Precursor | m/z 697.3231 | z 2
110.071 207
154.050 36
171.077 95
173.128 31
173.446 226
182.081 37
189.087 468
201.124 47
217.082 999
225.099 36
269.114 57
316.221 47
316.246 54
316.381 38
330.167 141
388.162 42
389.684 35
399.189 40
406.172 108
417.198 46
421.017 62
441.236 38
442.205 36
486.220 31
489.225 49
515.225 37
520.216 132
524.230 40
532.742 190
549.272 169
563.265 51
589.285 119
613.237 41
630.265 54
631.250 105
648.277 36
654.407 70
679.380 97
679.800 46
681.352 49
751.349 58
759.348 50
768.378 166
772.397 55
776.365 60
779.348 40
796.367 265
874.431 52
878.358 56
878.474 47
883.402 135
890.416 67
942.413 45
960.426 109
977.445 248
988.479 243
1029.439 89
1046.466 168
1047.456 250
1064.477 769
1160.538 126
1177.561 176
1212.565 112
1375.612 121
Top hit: SEISSNKQNHSY
Estimated confidence: 99%
PTMs: none
Mass error: +3.4 ppm
Intensity explained: 71%
Cleavages seen: 10 of 11
Fragment ions: imm H 110.071, IS-CO internal 173.128, y1 182.081, a2 189.087, IS internal 201.124, b2 217.082, HS internal 225.099, y2 269.114, b3 330.167, y3-H2O 388.162, b4-H2O 399.189, y3 406.172, b4 417.198, b5-H2O 486.220, y8 2+ 489.225, y4 520.216, y9-NH3 2+ 524.230, y9 2+ 532.742, b10 2+ 563.265, y10 2+ 589.285, y5-H2O 630.265, y5-NH3 631.250, y5 648.277, y6-NH3 759.348, y6 776.365, b8 874.431, y7 890.416, y8-NH3 960.426, y8 977.445, b9 988.479, y9-H2O 1046.466, y9-NH3 1047.456, y9 1064.477, y10-NH3 1160.538, y10 1177.561, b11 1212.565

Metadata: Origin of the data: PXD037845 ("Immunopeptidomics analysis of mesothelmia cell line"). The sample was obtained from Homo sapiens. The analysis was done without digesting the sample with a protease. What were the spectra measured on? Orbitrap Fusion.